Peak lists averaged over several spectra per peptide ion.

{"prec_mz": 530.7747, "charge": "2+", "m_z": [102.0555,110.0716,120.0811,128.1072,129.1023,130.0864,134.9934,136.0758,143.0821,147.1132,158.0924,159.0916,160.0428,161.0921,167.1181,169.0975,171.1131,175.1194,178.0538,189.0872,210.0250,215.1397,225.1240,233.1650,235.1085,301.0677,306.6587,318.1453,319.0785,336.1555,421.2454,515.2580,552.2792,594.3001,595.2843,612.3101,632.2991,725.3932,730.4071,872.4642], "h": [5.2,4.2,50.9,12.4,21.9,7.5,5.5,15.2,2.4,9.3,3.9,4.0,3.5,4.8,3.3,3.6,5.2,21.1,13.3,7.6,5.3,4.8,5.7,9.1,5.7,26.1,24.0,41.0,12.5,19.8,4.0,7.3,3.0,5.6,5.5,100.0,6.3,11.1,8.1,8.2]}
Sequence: TSFIPPQDR (prob. 99%)
Elemental formula: C47H73N13O15
Share of listed intensity explained: 61%
Bonds covered: 5 of 8
Fragment assignments:
175.1194: y1 +R
515.2580: y4 +PQD
612.3101: y5 +P
306.6587: y5^2+
725.3932: y6 +I
872.4642: y7 +F
189.0872: b2 +TS
336.1555: b3 +F
158.0924: y1-NH3
594.3001: y5-H2O
595.2843: y5-NH3
318.1453: b3-H2O
161.0921: a2
235.1085: internal SF
120.0811: imm(F)

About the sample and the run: Sample origin: Escherichia coli. Peptides were fragmented with HCD.